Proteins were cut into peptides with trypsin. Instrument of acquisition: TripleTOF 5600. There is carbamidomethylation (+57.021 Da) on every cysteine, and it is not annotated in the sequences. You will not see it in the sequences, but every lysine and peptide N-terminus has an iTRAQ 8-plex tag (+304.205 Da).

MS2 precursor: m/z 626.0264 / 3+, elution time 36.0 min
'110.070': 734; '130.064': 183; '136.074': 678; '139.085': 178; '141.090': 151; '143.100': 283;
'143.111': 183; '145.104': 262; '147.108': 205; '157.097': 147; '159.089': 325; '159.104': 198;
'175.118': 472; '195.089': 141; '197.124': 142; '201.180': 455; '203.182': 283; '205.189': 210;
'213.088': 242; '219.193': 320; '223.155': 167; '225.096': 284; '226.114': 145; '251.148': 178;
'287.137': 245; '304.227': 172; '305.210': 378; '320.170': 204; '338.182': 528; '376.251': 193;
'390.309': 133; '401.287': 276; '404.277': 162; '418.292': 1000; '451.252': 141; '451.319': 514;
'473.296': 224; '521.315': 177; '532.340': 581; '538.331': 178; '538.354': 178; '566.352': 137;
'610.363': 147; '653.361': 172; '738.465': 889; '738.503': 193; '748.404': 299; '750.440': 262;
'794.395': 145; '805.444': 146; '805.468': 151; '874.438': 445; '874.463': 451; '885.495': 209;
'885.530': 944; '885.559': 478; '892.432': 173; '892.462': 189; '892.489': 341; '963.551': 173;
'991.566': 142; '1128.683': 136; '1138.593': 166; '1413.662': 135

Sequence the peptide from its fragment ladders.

Precursor at m/z 626.0264 and 3+, hence neutral mass 1875.057 Da.

y series from the C-terminal end, starting value H2O + H+ (19.018):
y1 175.118: +156.100 = R
y3 401.287: +226.169 = tentatively L/I + L/I
y4 538.354: +137.067 = H
y6 738.465: +200.111 = a mass that would fit L/I + S, or T + V
y7 885.530: +147.065 = F
End of the y ladder to MH+: 990.53 = a gap, not read here

b series, read from the N-terminus, beginning at a proton (1.007):
b1 418.292: +417.285 = L/I with the terminal +304.21
b2 532.340: +114.048 = N
b4 748.404: +216.064 = a mass that would fit D + T, or E + S
b5 805.444: +57.040 = G
b6 892.462: +87.018 = S
b8 1138.593: +246.131 = a mass that would fit F + V

The complement of y 885.530 lies 99.08 from b 892.462: V

What the steps support is LN{216.064}GSVF{200.111}H{226.169}R; they leave the rest open. Any L could be I.

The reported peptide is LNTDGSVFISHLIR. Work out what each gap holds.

TD weighs 216.075, for the gap of 216.064.
IS weighs 200.116, for the gap of 200.111.
LI weighs 226.168, for the gap of 226.169.
Its calculated mass is 1875.052 Da, and the precursor gives 1875.057.

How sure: confident, 99%
Ions assigned:
110.070: H immonium
175.118: y1
305.210: cleaved tag
320.170: int(ISH-H2O)
338.182: int(ISH)
390.309: a1
401.287: y3
418.292: b1
521.315: y4-NH3
532.340: b2
538.354: y4
738.465: y6
748.404: b4
805.444: b5
874.463: b6-H2O
885.530: y7
892.462: b6
1138.593: b8